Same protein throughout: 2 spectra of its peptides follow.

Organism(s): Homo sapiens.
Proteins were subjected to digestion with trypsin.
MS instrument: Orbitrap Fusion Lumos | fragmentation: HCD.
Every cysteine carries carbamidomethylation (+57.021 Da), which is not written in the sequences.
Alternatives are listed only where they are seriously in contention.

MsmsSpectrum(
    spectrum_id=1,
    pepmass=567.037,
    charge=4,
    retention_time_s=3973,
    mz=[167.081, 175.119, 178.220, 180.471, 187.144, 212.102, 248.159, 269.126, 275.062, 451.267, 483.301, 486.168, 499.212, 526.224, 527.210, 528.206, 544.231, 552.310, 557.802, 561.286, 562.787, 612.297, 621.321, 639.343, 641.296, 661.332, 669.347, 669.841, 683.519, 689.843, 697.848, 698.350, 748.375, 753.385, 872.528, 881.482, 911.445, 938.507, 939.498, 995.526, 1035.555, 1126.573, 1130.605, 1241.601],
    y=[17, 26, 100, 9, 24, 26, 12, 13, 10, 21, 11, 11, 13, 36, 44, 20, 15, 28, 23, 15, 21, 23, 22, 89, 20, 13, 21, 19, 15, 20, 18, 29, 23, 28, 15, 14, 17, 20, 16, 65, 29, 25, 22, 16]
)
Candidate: QMFHIITGPNMGGK(+114.04)STYIR
Certainty: high, 99%
Next best: none
Annotation: 175.119 -> y1; 451.267 -> y3; 552.310 -> y4; 639.343 -> y5; 881.482 -> y6; 938.507 -> y7; 995.526 -> y8; 1126.573 -> y9; 669.347 -> y11 2+; 697.848 -> y12 2+; 748.375 -> y13 2+; 544.231 -> b4; 612.297 -> y10-NH3 2+; 526.224 -> b4-H2O; 527.210 -> b4-NH3; 753.385 -> b6-NH3; 911.445 -> b8-NH3; 561.286 -> b10-H2O 2+; 562.787 -> p-NH3 4+; 212.102 -> int(PN); 269.126 -> int(GPN); 698.350 -> y12 2+ iso1

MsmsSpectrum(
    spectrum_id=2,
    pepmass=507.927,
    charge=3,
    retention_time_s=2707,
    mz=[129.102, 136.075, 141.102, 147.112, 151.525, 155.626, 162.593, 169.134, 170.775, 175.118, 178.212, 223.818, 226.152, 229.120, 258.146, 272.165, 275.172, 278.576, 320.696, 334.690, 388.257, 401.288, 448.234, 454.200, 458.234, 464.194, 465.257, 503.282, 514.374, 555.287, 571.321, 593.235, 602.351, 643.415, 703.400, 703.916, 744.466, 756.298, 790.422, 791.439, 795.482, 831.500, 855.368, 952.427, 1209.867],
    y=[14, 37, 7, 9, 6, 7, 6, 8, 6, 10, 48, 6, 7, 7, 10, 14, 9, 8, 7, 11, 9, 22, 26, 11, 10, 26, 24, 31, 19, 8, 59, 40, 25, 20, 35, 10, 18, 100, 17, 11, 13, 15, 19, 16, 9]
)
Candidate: NNK(+114.04)NFSTVDIQK
Certainty: high, 99%
Next best: none
Annotation: 147.112 -> y1; 275.172 -> y2; 388.257 -> y3; 503.282 -> y4; 602.351 -> y5; 703.400 -> y6; 790.422 -> y7; 129.102 -> y1-H2O; 258.146 -> y2-NH3; 454.200 -> b3-NH3

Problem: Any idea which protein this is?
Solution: DNA mismatch repair protein Msh2 (MSH2, P43246).

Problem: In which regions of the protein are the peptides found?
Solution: NNKNFSTVDIQK (535-546), QMFHIITGPNMGGKSTYIR (662-680).

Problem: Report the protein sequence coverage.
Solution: 3% coverage, from 31 of 934 residues.